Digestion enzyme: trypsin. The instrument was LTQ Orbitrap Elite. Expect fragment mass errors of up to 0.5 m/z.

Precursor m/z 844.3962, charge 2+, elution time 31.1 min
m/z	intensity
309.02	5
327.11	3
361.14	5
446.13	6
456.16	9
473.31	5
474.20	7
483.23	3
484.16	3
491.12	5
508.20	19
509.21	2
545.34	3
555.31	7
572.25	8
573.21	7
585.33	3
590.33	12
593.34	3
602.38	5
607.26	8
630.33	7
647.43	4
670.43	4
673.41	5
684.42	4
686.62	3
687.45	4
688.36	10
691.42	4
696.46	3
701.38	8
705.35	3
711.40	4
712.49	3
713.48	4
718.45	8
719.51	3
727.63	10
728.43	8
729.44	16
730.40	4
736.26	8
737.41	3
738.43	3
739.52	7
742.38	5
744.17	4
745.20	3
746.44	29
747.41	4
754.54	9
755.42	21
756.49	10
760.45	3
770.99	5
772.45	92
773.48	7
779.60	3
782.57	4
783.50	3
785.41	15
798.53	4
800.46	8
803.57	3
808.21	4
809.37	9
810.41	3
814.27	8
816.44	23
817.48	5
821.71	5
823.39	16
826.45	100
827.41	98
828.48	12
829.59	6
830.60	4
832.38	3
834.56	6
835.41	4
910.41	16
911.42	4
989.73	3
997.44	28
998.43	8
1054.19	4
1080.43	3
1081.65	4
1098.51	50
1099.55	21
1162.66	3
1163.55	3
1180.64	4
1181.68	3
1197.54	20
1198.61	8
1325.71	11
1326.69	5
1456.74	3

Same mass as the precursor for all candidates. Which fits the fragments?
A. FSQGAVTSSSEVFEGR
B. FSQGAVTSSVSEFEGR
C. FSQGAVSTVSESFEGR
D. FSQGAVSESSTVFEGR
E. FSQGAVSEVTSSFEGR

Choice A (FSQGAVTSSSEVFEGR).

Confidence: 99%
Peak assignments:
ion	m/z
y3+	361.14
y8++	456.16
b5-NH3+	474.20
y4+	508.20
y4+ 13C	509.21
b6-H2O+	572.25
b6+	590.33
y5+	607.26
b7-H2O+	673.41
b7+	691.42
y14++	727.63
y6+	736.26
y6+ 13C	737.41
b8-H2O+	760.45
y7+	823.39
y8+	910.41
y8+ 13C	911.42
y9+	997.44
y9+ 13C	998.43
y10-H2O+	1080.43
y10+	1098.51
y10+ 13C	1099.55
y11+	1197.54
y11+ 13C	1198.61
y13+	1325.71
y13+ 13C	1326.69
b14+	1456.74